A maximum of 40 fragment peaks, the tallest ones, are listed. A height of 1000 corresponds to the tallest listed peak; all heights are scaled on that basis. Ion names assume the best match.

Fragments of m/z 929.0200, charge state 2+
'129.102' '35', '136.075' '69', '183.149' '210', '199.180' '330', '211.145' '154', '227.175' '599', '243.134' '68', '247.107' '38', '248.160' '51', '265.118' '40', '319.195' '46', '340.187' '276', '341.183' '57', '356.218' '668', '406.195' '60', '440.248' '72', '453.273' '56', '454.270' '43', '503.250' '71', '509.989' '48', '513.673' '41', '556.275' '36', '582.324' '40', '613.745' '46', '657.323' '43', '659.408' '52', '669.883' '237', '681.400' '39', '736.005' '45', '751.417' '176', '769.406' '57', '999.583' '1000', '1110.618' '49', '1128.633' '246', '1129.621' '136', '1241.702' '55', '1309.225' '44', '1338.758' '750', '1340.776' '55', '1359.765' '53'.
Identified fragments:
m/z 248.16: y2 +TK
m/z 319.20: y3 +A
m/z 659.41: y7
m/z 999.58: y11
m/z 1128.63: y12 +E
m/z 1241.70: y13 +I
m/z 1338.76: y14 +P
m/z 669.88: y14++
m/z 751.42: y15++ +Y
m/z 227.18: b2 +IL
m/z 356.22: b3 +E
m/z 129.10: y1-H2O
m/z 1110.62: y12-H2O
m/z 199.18: a2
m/z 183.15: int(PI-CO)
m/z 211.15: int(PI)
m/z 243.13: int(LE)
m/z 340.19: int(PIE)
m/z 341.18: int(PSGV)
m/z 406.20: int(LEY)
m/z 503.25: int(LEYP)
m/z 136.08: immonium Y
Possible identities:
- ILEYPIEPSGVLGAVATK (prob. 0.99)
Elemental formula: C86H141N19O26
Calculated monoisotopic mass: 1856.0295 Da
Protein match: KH domain-containing RNA-binding protein QKI (QKI, Q96PU8)
Protein positions: 300-317
Observed mass: 1856.025 Da
Order not fixed by the main ion series: P8-V11, L12-V15, T17-K18

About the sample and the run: Sample source (organism): Homo sapiens. How were the ions fragmented? By HCD.